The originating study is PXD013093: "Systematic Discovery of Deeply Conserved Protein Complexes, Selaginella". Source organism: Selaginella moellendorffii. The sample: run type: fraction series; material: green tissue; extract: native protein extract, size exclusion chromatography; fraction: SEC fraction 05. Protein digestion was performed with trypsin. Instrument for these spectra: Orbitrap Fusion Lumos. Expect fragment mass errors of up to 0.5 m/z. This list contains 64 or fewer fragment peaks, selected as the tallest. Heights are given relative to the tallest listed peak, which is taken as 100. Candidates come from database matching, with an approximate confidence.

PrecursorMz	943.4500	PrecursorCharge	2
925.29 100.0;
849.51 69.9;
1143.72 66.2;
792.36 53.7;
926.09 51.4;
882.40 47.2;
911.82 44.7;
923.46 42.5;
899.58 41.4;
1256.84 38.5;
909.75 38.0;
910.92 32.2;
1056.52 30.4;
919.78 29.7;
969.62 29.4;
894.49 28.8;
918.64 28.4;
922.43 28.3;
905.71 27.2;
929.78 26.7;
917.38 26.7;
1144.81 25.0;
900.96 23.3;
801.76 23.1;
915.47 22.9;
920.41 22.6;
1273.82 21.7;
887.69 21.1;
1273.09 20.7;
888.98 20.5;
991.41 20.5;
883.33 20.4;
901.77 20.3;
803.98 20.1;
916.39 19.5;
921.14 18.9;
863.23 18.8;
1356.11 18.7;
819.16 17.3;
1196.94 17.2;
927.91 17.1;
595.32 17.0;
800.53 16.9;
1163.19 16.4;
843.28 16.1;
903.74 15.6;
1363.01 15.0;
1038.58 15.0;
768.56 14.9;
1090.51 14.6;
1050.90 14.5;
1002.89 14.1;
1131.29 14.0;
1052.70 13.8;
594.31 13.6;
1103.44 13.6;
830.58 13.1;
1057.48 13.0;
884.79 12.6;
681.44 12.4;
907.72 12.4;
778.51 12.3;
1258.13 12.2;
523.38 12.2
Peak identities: y5 523.38; y6 594.31; y7 681.44; y8 768.56; y9 882.40; y10 969.62; y11 1056.52; y12 1143.72; y13 1256.84; b8 830.58; b9 917.38; y11-H2O 1038.58; b9-H2O 899.58; y9 iso1 883.33; y11 iso1 1057.48; y12 iso1 1144.81
Possible sequences: {"SSNLEVLSSSNSSAGSFGR": "99%"}
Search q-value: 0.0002
Observed mass: 1884.885 Da
Residues the ladder does not order: S1-V6, G15-R19